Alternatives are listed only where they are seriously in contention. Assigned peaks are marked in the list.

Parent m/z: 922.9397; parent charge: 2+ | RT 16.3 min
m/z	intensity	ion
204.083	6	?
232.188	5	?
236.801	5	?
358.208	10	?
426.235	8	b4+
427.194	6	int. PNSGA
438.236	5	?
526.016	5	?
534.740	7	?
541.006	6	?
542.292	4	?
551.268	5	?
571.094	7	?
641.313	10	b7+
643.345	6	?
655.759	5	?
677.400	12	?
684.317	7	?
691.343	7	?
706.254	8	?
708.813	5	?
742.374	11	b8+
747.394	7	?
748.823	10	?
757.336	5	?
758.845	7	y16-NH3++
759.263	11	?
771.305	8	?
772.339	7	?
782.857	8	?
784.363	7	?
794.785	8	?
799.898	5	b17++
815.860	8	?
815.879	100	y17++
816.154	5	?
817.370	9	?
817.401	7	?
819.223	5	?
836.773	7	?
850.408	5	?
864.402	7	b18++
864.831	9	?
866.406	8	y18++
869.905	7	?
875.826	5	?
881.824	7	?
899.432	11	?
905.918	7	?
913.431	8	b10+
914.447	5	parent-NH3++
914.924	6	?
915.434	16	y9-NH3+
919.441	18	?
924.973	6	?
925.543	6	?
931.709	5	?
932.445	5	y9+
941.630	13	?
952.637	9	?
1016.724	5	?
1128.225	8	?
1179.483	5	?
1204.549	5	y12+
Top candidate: ITPNSGATGNNAGPKSMEV (0.90)
Chemical formula: C75H125N23O29S
Theoretical neutral mass: 1843.8734 Da
Bond coverage: 8 of 18
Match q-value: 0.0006
Protein: Protein NDRG1 (Ndrg1, Q62433)
Species: Mus musculus
Order not fixed by the main ion series: P3-N4, S5-A7, G9-N10, N11-M17

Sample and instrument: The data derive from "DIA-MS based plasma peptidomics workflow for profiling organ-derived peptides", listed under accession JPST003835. Organism: Mus musculus. The sample: material: kidney; extract: endogenous peptide extract. The peptides were analyzed without enzymatic digestion. MS used: timsTOF HT.